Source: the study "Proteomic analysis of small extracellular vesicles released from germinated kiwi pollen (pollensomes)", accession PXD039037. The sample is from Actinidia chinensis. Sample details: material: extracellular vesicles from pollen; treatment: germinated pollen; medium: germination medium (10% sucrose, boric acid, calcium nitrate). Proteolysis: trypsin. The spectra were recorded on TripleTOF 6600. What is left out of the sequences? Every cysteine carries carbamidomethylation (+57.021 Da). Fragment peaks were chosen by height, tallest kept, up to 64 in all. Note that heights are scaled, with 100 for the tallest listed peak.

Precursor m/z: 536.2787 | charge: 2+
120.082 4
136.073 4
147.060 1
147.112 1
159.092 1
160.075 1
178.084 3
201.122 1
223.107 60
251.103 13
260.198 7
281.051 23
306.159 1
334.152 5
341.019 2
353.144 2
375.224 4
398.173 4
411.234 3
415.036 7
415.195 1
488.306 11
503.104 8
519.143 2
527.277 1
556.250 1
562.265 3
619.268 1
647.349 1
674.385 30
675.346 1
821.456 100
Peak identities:
147.112 y1 +K
260.198 y2 +L
375.224 y3 +D
488.306 y4 +L
674.385 y5 +W
821.456 y6 +F
411.234 y6++
251.103 b2 +SY
398.173 b3 +F
223.107 a2
527.277 precursor-H2O++
306.159 int. FW-CO
334.152 int. FW
415.195 int. WLD
562.265 int. FWLD
120.082 F immonium
159.092 W immonium
Sequences that fit: {"SYFWLDLK": 0.50, "SYFWLDIK": 0.50}
These differ only by I and L, which have the same mass.
Measured neutral mass: 1070.543 Da